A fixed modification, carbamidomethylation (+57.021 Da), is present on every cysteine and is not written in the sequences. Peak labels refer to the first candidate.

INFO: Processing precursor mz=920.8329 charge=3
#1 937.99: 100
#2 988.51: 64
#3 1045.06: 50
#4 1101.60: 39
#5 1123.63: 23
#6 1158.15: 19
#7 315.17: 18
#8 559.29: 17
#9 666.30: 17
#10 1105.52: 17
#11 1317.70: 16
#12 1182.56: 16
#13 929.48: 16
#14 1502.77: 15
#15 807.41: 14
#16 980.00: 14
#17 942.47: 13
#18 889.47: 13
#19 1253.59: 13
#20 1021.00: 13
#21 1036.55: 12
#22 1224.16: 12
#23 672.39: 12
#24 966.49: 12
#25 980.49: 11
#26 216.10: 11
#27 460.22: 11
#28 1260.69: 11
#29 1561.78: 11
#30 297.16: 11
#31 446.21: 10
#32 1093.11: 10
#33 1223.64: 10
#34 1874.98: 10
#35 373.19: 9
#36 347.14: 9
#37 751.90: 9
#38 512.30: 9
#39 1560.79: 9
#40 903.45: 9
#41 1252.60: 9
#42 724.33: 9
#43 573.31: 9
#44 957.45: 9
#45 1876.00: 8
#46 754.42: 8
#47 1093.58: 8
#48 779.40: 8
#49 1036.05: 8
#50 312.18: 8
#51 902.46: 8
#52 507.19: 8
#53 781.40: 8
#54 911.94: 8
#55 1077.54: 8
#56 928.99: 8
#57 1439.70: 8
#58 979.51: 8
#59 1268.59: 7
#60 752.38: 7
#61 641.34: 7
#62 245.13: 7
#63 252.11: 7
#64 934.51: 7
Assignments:
int(SQ) 216.10
int(ML) 245.13
int(GHG) 252.11
b3-H2O+ 297.16
y2+ 312.18
b3+ 315.17
int(SQM) 347.14
int(QML) 373.19
b4+ 446.21
int(SQML) 460.22
y4+ 512.30
b5+ 559.29
y5+ 641.34
b6+ 672.39
y14++ 751.90
y6+ 754.42
y15-NH3++ 807.41
y16++ 889.47
y17-H2O++ 928.99
y17-NH3++ 929.48
y17++ 937.99
y18-H2O++ 979.51
y18-NH3++ 980.00
y18++ 988.51
y19-H2O++ 1036.05
y19-NH3++ 1036.55
y19++ 1045.06
y20++ 1101.60
y10+ 1123.63
y21++ 1158.15
y22++ 1223.64
y11+ 1260.69
y12+ 1317.70
y14+ 1502.77
y17+ 1874.98
Candidates:
1. VSQMLILTPFQGQGHGAQLLETVHR [99%]
PTMs: none | Precursor error: +8.2 ppm | Backbone bonds with an ion: 15 of 24 | Protein: Histone acetyltransferase type B catalytic subunit (HAT1, O14929) | Protein positions: 238-262

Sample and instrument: The sample derives from Homo sapiens. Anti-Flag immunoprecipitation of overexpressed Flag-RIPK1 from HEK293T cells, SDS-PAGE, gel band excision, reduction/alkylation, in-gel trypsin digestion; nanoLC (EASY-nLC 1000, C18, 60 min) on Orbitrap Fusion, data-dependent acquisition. Sample details: strain: HEK293T; material: cells; genotype: overexpression of Flag-tagged human RIPK1; treatment: anti-Flag pull-down of Flag-RIPK1; extract: anti-Flag immunoprecipitate, in-gel tryptic digest. Digestion protease: trypsin. Spectra were recorded on Orbitrap Fusion using HCD fragmentation.